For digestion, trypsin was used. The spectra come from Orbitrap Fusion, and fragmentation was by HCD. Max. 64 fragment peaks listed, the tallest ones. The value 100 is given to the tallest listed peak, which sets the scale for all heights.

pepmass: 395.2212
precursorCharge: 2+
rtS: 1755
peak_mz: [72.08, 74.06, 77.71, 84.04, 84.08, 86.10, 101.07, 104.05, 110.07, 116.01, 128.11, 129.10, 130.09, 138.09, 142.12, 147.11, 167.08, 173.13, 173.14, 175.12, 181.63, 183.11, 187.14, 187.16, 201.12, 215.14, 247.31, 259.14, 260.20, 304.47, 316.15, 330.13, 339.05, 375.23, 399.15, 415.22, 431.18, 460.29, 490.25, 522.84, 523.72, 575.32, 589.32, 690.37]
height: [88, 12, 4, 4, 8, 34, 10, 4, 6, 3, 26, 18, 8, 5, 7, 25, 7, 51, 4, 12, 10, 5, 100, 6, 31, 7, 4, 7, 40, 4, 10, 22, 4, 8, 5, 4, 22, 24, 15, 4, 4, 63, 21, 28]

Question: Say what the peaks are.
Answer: 147.11 is y1 +K, 260.20 is y2 +I, 375.23 is y3 +D, 490.25 is y4 +D, 589.32 is y5 +V, 690.37 is y6 +T, 201.12 is b2 +VT, 415.22 is b4 +VD, 129.10 is y1-H2O, 130.09 is y1-NH3, 183.11 is b2-H2O, 173.13 is a2, 316.15 is int TVD, 330.13 is int VDD, 431.18 is int TVDD, 72.08 is immonium V, 74.06 is immonium T, 84.08 is immonium K-NH3, 86.10 is immonium L/I

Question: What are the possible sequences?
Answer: VTVDDIK
Posterior probability: 99%

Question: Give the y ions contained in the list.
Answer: y1, y2, y3, y4, y5 and y6.

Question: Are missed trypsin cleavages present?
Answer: No.

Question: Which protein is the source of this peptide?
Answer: Dienelactone hydrolase domain-containing protein (AXX17_At3g25100, A0A178VJ10), residues 185 to 191 (not unique: other genes encoding it, 5).

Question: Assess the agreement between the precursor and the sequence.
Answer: Calculated m/z 395.2213 implies an error of -0.2 ppm.